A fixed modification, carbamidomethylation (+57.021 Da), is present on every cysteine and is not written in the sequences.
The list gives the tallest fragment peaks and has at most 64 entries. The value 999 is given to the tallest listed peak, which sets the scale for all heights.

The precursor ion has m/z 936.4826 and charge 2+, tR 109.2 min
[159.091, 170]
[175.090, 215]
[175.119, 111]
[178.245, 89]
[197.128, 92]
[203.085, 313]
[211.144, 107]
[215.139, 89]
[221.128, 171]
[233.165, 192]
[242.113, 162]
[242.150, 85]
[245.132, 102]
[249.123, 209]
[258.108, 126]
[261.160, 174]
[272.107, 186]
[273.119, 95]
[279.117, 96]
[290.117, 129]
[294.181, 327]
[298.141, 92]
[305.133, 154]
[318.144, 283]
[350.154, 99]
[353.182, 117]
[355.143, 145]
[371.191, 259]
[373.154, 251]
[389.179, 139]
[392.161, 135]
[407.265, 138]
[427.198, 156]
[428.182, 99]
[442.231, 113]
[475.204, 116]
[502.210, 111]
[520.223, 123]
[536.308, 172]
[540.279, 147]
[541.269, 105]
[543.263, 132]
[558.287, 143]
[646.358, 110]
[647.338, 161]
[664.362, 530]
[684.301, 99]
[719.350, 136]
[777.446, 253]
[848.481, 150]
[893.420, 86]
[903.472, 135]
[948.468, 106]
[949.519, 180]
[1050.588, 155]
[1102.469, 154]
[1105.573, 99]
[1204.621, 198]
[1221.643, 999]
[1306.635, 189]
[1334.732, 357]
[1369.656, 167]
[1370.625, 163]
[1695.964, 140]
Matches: {"MASTFIGNTTAIQELFK": "75%", "MSATFIGNTTAIQEIFK": "25%"}
Another sequence also explains some of the peaks.
Measured neutral mass: 1870.951 Da
Marked peaks, assuming the first: [(294.181, "y2"), (407.265, "y3"), (536.308, "y4"), (664.362, "y5"), (777.446, "y6"), (848.481, "y7"), (1050.588, "y9"), (1221.643, "y11"), (1334.732, "y12"), (203.085, "b2"), (290.117, "b3"), (646.358, "y5-H2O"), (647.338, "y5-NH3"), (1204.621, "y11-NH3"), (272.107, "b3-H2O"), (373.154, "b4-H2O"), (520.223, "b5-H2O"), (175.090, "a2"), (221.128, "internal TF-CO"), (233.165, "internal FI-CO"), (242.150, "internal IQ"), (249.123, "internal TF"), (258.108, "internal QE"), (261.160, "internal FI"), (273.119, "internal GNT"), (353.182, "internal IQE-H2O"), (371.191, "internal IQE"), (442.231, "internal AIQE")]

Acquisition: Proteins were cut into peptides with trypsin. Source instrument: Orbitrap Fusion Lumos.